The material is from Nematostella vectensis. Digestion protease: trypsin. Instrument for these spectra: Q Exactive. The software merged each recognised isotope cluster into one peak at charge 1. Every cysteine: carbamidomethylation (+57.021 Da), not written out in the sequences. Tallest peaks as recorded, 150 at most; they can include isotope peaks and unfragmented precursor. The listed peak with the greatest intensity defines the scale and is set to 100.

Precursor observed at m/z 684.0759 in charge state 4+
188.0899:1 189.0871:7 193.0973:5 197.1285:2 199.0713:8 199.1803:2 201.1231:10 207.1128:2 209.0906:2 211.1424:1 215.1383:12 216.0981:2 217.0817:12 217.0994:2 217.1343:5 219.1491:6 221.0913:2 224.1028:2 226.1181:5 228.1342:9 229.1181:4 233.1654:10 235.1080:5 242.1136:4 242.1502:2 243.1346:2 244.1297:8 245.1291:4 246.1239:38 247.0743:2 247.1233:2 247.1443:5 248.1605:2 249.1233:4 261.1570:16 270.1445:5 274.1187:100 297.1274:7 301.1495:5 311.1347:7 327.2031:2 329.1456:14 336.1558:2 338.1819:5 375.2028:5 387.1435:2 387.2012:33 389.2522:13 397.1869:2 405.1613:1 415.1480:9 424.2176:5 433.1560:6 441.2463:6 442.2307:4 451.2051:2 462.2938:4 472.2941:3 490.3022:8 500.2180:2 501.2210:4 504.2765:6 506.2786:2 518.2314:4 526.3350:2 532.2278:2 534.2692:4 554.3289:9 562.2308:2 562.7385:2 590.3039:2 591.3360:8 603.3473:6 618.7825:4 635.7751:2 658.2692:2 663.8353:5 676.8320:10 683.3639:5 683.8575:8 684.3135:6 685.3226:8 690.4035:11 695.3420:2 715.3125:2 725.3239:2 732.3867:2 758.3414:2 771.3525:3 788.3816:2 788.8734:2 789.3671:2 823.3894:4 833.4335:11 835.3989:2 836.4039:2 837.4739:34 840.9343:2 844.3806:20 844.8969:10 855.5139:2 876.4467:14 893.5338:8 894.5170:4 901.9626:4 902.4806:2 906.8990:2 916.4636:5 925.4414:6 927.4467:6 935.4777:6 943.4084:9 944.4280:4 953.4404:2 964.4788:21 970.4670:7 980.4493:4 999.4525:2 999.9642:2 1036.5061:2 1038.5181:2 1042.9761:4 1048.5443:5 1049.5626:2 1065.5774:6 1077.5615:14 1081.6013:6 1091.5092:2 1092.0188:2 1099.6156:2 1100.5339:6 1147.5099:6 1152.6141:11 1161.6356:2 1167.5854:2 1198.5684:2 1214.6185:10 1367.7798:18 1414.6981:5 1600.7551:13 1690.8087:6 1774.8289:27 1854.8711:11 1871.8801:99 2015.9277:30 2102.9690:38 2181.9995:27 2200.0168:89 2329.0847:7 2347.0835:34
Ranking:
* SWIFPSGSPSSGEAEHLMTEVDKNK	firm, 99%
Chemical formula: C119H181N31O41S
Calculated mass: 2732.2752 Da
Bond coverage: 18 of 24
Source protein: Reticulocalbin-3 (NEMVEDRAFT_v1g138173, A7SYP9)
Position in protein: 213-237
Labelled peaks: 274.1187 b2 | 1871.8801 y17 | 2200.0168 y21 | 246.1239 a2 | 2102.9690 y20 | 2347.0835 y22 | 387.2012 b3 | 2015.9277 y19 | 1774.8289 y16 | 2181.9995 y21-H2O | 964.4788 y8 | 261.1570 y2 | 1077.5615 y9 | 329.1456 int PSGS | 389.2522 y3 | 1600.7551 y14 | 1854.8711 y17-NH3 | 833.4335 y7 | 1214.6185 y10 | 201.1231 int EV-CO | 244.1297 y2-NH3 | 2329.0847 y22-H2O | 504.2765 y4 | 603.3473 y5 | 927.4467 y17-H2O^2+ | 1414.6981 y12 | 217.1343 int FP-CO | 229.1181 int EV | 242.1136 int PSG | 245.1291 int FP | 1042.9761 y20-H2O^2+ | 534.2692 b4 | 999.4525 y19-H2O^2+ | 224.1028 int PSG-H2O | 835.3989 y15-H2O^2+ | 506.2786 a4 | 1091.5092 y21-H2O^2+ | 732.3867 y6 | 1092.0188 y21-H2O^2+ isotope